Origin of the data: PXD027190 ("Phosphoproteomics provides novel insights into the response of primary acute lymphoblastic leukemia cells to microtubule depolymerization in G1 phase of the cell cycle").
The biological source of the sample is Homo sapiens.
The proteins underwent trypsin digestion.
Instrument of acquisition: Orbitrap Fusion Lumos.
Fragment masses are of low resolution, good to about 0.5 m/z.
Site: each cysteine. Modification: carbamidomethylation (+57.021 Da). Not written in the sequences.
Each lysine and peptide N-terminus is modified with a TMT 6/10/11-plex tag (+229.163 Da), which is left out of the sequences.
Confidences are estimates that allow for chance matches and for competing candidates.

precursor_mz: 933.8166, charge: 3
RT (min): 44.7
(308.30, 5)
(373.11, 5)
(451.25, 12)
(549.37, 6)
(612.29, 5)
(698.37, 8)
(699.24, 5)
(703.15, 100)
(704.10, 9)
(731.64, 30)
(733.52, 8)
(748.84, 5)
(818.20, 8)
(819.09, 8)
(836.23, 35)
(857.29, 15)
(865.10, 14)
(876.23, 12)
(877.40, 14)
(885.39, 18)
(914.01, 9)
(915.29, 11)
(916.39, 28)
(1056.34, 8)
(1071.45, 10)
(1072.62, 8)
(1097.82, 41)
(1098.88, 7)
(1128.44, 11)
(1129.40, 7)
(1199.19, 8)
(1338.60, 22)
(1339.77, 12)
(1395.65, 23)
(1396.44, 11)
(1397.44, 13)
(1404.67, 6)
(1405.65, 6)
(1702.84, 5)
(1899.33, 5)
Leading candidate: LAFS(ph)DDLGPLGPPLPVPACSLTPR [90%]
Modified residues: phosphorylation on S4; Chemical formula: C121[13C]4H201N29[15N]O38PS; Monoisotopic mass: 2798.4281 Da; Mass error: -0.0 ppm; Share of listed intensity explained: 57%; Species: Homo sapiens; Precursor neutral mass: 2798.428 Da
Fragment ions: 373.11 = y3, 733.52 = y6, 451.25 = y8 2+, 549.37 = y10 2+, 1404.67 = y13, 703.15 = y13 2+, 731.64 = y14 2+, 836.23 = y16 2+, 865.10 = y17 2+, 1071.45 = b7, 1128.44 = b8, 1338.60 = b10, 1395.65 = b11, 1702.84 = b14, 698.37 = b12-H3PO4 2+ or b11 2+, 1072.62 = b7 13C, 1129.40 = b8 13C, 1339.77 = b10 13C, 1405.65 = y13 13C